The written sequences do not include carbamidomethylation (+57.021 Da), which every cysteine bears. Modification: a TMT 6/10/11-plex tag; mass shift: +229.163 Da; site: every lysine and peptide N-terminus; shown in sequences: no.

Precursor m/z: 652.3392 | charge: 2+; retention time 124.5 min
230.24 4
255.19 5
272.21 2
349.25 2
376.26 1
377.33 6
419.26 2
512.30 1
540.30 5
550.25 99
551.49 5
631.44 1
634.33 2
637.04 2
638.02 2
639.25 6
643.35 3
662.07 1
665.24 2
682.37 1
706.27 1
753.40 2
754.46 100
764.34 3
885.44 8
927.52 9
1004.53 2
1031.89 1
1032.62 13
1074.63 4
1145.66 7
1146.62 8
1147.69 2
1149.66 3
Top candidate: FYVDMFPR
Assignment confidence: 0.99
Calculated monoisotopic mass: 1302.6634 Da
Precursor error: +0.4 ppm
Explained intensity: 85%
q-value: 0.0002
Species: Paratrimastix pyriformis
Residues whose order the peaks leave open: P7-R8
Peak labels: y2 272.21; y3 419.26; y4 550.25; y5 665.24; y6 764.34; y7 927.52; b1 377.33; b2 540.30; b3 639.25; b4 754.46; b5 885.44; b6 1032.62; y2-17 255.19; a1 349.25; a2 512.30; a6 1004.53; precursor-18^2+ 643.35

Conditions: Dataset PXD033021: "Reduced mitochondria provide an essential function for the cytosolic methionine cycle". In terms of species, the sample is from Paratrimastix pyriformis. Conditions of this sample: material: cells; tmt channels: differential centrifugation subcellular fractions (LOPIT). For digestion, trypsin was used. Instrument: Orbitrap Fusion; fragmentation: CID. MS2 resolution: low (0.5 m/z tolerance).